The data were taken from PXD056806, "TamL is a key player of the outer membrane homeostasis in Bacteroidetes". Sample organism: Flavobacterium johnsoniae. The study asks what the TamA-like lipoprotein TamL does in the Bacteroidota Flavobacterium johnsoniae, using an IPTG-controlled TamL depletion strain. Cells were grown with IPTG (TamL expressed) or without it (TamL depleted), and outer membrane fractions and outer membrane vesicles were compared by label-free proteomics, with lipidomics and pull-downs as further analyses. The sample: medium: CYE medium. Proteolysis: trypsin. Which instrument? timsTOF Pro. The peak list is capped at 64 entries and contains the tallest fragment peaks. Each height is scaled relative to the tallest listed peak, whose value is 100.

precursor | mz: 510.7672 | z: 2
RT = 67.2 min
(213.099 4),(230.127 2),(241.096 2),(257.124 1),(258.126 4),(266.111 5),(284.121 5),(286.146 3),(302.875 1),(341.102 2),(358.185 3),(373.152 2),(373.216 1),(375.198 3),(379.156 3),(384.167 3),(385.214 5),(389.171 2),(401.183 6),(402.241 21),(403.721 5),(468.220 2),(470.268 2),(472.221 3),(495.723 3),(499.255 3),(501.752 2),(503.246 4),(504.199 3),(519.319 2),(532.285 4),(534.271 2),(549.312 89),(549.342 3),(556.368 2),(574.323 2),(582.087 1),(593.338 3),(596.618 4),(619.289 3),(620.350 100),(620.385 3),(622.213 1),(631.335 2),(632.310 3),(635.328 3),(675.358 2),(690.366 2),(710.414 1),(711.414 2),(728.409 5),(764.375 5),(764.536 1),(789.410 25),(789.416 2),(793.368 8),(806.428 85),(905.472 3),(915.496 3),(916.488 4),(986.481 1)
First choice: DVWAFVQR (near certain)
Error: +1.0 ppm
Matched intensity: 74%
Bonds covered: 4 of 7
Protein: Hydrogenase (BKM63_22915, A0A1J7CJ95)
Taxon: Flavobacterium johnsoniae
Order not fixed by the main ion series: D1-V2, V6-R8
Fragment annotation: 230.127 = internal WA-CO; 258.126 = internal WA; 286.146 = y(2)-NH3; 385.214 = y(3)-NH3; 401.183 = b(3); 402.241 = y(3); 403.721 = y(6)^2+; 472.221 = b(4); 501.752 = parent-H2O^2+; 532.285 = y(4)-NH3; 549.312 = y(4); 619.289 = b(5); 620.350 = y(5); 789.410 = y(6)-NH3; 806.428 = y(6)